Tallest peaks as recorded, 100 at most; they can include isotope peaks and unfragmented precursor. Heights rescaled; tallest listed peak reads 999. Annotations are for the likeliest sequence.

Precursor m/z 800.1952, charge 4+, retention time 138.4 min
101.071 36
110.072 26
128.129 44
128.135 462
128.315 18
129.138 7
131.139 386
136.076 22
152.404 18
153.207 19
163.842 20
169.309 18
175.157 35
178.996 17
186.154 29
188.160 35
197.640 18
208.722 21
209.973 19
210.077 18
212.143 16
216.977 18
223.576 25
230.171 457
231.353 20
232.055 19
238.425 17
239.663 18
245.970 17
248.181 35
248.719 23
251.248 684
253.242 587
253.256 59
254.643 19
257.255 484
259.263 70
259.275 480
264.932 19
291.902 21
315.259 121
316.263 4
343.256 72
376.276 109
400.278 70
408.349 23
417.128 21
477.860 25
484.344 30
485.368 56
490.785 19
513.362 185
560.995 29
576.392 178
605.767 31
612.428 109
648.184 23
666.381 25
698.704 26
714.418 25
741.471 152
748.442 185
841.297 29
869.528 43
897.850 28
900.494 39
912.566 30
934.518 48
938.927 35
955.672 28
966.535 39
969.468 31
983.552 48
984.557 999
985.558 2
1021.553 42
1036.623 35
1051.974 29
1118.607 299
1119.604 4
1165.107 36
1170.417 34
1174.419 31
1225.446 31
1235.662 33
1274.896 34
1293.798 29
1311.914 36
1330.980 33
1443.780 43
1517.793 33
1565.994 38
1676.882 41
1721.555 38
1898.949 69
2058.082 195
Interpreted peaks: 376.276: y1 +K[TMT6plex], 576.392: y3 +SL, 748.442: y5 +GD, 934.518: y6 +W, 1021.553: y7 +S, 1118.607: y8 +P, 343.256: b1 +[TMT6plex]-I, 400.278: b2 +G, 513.362: b3 +L, 612.428: b4 +V, 741.471: b5 +E, 869.528: b6 +Q, 984.557: b7 +D, 315.259: a1, 485.368: a3, 714.418: internal PC[Carbamidomethyl]VK[TMT6plex], 101.071: imm(Q), 230.171: intact tag, 128.129: tag reporter, 128.135: tag reporter, 129.138: tag reporter, 131.139: tag reporter, 316.263: a1 isotope, 985.558: b7 isotope, 1119.604: y8 isotope
Peptide candidates:
* [TMT6plex]-IGLVEQDPERPC[Carbamidomethyl]VK[TMT6plex]PSWGDSLK[TMT6plex] - near certain
PTMs: a TMT 6/10/11-plex tag on the N-terminus, carbamidomethylation on C12, a TMT 6/10/11-plex tag on K14 and a TMT 6/10/11-plex tag on K22
Molecular formula: C134[13C]12H236N33[15N]3O41S
Calculated mass: 3196.7523 Da
Precursor error: -0.2 ppm
Intensity explained: 49%
Backbone bonds with an ion: 13 of 21
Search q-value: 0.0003
Organism: Mytilus galloprovincialis
Neutral mass: 3196.752 Da

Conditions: The material is from Mytilus galloprovincialis. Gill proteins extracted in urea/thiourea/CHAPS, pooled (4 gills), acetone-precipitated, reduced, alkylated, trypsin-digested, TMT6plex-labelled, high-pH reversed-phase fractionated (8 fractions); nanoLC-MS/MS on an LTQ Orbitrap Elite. The sample: run type: fraction series; material: gills; mixed conditions: control, solvent control (acetone) and TDCPP 10 µg/L at 7 and 28 days; extract: high pH reversed-phase peptide fraction; fraction: fraction 6. Proteins were digested with trypsin. For these measurements the instrument was LTQ Orbitrap Elite.